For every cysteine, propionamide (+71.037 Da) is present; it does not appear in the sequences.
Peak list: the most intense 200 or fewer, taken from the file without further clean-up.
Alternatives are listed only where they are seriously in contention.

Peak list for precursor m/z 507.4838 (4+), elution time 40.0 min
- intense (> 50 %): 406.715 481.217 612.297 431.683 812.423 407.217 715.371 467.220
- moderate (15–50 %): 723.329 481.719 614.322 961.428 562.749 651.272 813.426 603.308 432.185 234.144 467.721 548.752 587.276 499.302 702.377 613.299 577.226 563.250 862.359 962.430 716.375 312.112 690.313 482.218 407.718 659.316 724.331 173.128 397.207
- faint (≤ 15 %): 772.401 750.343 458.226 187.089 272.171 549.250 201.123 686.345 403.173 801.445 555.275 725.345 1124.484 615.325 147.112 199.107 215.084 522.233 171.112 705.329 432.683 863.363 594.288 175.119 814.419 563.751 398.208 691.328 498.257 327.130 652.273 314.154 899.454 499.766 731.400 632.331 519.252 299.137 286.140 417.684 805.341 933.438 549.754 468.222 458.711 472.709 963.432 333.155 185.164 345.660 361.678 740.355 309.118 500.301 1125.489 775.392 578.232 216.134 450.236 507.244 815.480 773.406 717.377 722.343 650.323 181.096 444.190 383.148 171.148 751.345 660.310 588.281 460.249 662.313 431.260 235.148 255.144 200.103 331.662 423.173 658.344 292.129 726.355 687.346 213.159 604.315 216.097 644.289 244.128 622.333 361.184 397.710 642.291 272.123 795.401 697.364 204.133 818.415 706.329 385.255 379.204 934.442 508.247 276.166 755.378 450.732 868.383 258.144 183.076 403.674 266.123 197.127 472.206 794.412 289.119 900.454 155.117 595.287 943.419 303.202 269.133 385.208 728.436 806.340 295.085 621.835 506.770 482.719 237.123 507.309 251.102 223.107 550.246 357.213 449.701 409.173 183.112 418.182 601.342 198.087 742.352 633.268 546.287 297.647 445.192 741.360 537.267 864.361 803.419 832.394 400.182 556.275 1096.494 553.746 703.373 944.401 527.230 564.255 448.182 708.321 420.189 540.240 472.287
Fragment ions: {"147.112": "y1", "234.144": "y2", "397.207": "y3", "199.107": "y3++", "498.257": "y4", "555.275": "y5", "612.297": "y6", "740.355": "y7", "312.112": "b2", "383.148": "b3", "577.226": "b5", "289.119": "b5++", "690.313": "b6", "345.660": "b6++", "805.341": "b7", "403.173": "b7++", "862.359": "b8", "431.683": "b8++", "961.428": "b9", "481.217": "b9++", "1124.484": "b10", "562.749": "b10++", "216.134": "y2-H2O", "537.267": "y5-H2O", "269.133": "y5-H2O++", "594.288": "y6-H2O", "297.647": "y6-H2O++", "722.343": "y7-H2O", "723.329": "y7-NH3", "361.678": "y7-H2O++", "423.173": "b8-NH3++", "943.419": "b9-H2O", "944.401": "b9-NH3", "472.709": "b9-NH3++", "553.746": "b10-H2O++", "662.313": "a6", "933.438": "a9", "1096.494": "a10", "198.087": "GGT-H2O internal", "216.097": "GGT internal", "266.123": "HAG internal", "272.123": "N[Deamidated]GV internal", "286.140": "LN[Deamidated]G internal", "385.208": "LN[Deamidated]GV internal", "409.173": "GTYS internal", "235.148": "y2 M+1", "398.208": "y3 M+1", "403.674": "b7++ M+1", "432.185": "b8++ M+1", "432.683": "b8++ M+2", "481.719": "b9++ M+1", "482.218": "b9++ M+2", "482.719": "b9++ M+3", "556.275": "y5 M+1", "563.250": "b10++ M+1", "563.751": "b10++ M+2", "564.255": "b10++ M+3", "578.232": "b5 M+1", "595.287": "y6-H2O M+1", "613.299": "y6 M+1", "724.331": "y7-NH3 M+1", "741.360": "y7 M+1", "806.340": "b7 M+1", "863.363": "b8 M+1", "864.361": "b8 M+2", "934.442": "a9 M+1", "962.430": "b9 M+1", "963.432": "b9 M+2", "1125.489": "b10 M+1"}
Sequence: CHAGHLN[Deamidated]GVYYQGGTYSK (near certain)
Mods: deamidation on N7
Calculated mass: 2025.9003 Da
Precursor mass error: +2.8 ppm
Share of listed intensity explained: 41%
Bond coverage: 15 of 17
Protein match: Fibrinogen gamma chain (FGG, P02679)
Residues: 365-382
Protein's organism: Homo sapiens
Precursor neutral mass: 2025.906 Da
Order taken from the database: C1-H2, G4-H5

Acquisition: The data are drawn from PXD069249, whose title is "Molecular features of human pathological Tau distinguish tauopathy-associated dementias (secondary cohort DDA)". Sample: Homo sapiens. Conditions of this sample: material: brain tissue, Brodmann area 39; extract: sarkosyl-insoluble fraction; clinical group: corticobasal degeneration. Peptides were produced with trypsin as the protease. Recorded with HCD fragmentation (instrument: Q Exactive HF).